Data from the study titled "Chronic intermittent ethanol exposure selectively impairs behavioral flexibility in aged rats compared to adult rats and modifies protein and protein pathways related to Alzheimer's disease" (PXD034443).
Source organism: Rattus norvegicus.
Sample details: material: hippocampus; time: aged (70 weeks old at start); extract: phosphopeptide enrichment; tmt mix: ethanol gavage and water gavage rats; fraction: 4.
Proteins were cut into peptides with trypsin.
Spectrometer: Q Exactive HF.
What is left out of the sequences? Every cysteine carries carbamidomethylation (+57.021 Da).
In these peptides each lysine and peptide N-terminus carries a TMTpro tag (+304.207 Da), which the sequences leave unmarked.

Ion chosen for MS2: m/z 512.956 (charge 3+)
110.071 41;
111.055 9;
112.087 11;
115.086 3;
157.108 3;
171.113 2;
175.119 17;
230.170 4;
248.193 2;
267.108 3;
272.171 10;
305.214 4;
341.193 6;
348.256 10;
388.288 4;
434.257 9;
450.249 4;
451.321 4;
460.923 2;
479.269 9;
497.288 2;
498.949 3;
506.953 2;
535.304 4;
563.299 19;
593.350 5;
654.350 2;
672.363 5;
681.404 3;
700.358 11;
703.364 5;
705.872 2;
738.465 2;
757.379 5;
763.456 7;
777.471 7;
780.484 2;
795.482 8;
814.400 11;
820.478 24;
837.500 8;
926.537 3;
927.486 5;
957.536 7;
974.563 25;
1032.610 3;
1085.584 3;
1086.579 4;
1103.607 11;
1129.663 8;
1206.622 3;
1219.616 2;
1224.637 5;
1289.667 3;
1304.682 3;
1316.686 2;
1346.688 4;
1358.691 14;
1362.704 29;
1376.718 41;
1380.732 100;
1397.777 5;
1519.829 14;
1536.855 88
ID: EEHGGLIRS[Dehydrated]PR (confidence 0.90)
Modified residues: dehydration on S9; Formula: C60[13C]7H110N20[15N]2O19; Calculated mass: 1535.8493 Da; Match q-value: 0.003; Protein match: Splicing factor U2AF subunit (U2af2, F2Z3T9); Location: 71-81; Species: Rattus norvegicus; Measured neutral mass: 1535.846 Da; Stretches of unproven order: I7-R8
Peaks accounted for:
110.071,immonium H
112.087,immonium R-17
157.108,y1-18
175.119,y1
272.171,y2
305.214,whole tag
341.193,y3
434.257,b1
479.269,y9-17^2+
506.953,prec-18^3+
535.304,a2
563.299,b2
593.350,y5-17
672.363,a3
700.358,b3
757.379,b4
763.456,y7-17
780.484,y7
814.400,b5
820.478,y8-17
837.500,y8
927.486,b6
957.536,y9-17
974.563,y9
1086.579,y10-17
1103.607,y10
1536.855,prec